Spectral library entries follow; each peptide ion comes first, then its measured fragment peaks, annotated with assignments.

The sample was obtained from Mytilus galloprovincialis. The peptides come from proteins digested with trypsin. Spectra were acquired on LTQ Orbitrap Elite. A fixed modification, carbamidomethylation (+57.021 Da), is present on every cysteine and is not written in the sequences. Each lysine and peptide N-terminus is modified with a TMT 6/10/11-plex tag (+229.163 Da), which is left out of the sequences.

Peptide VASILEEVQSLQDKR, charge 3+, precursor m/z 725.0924
102.0550   1151 = imm. E
173.1288   804 = int(SI-CO)
175.1194   1843 = y1
176.1597   571
188.1604   533
201.1238   504 = int(SI)
230.1705   10000 = whole tag
243.1337   1071 = int(LE)
251.2478   5581
253.2424   4619
253.2547   5483
254.1503   781
255.2611   6040
257.2559   5957
257.2682   6426
259.0928   741 = int(EE)
259.2618   7759
261.2690   7085
285.2285   492
301.2444   3313 = a1
329.2391   3198 = b1
374.2512   876
376.2543   508
400.2763   2053 = b2
472.3454   520
487.3087   5391 = b3
515.3508   1278 = y2-NH3
532.3774   7319 = y2
572.3967   1635 = a4
582.3818   483 = b4-H2O
600.3920   6797 = b4
630.3787   980 = y3-NH3
647.4059   492 = y3
713.4766   3987 = b5
749.4972   1116
755.5089   648
758.4374   1110 = y4-NH3
775.4628   693 = y4
842.5189   4434 = b6
888.5422   487 = y5
915.5412   467
943.5647   520 = a7
958.5544   879 = y6-NH3
971.5618   4385 = b7
973.5572   557
975.5793   1682 = y6
1008.5703   1576
1069.5850   637
1070.6230   1282 = b8
1086.6089   1188 = y7-NH3
1103.6387   1694 = y7
1202.7034   1722 = y8
1314.7200   570 = y9-NH3
1331.7357   1422
1460.7863   2329 = y10
1462.7773   488
1556.8529   472 = y11-NH3
1573.8761   2742 = y11
1686.9102   463
1687.9019   1182
1689.8959   609
1844.9962   776
1856.9889   539
1858.9827   1181
Conf.: 99%